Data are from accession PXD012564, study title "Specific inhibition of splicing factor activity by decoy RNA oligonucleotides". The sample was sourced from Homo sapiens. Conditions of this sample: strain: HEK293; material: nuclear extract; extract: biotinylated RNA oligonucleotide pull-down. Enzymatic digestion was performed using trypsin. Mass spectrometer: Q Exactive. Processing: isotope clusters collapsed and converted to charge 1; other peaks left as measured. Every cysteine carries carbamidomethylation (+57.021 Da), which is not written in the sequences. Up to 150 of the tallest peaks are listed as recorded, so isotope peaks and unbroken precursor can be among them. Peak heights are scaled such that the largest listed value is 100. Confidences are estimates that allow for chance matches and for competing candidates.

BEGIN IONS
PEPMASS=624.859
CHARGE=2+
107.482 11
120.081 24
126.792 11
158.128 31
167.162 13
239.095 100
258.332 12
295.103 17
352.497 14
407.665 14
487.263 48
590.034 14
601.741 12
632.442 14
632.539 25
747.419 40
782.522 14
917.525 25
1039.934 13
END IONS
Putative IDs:
  ALFGIFIPSQR (confidence 90%)
Modified residues: none; Chemical formula: C60H93N15O14; Bond coverage: 3 of 10
Fragment matches: y(4) = 487.263 | y(6) = 747.419 | y(8) = 917.525 | imm F = 120.081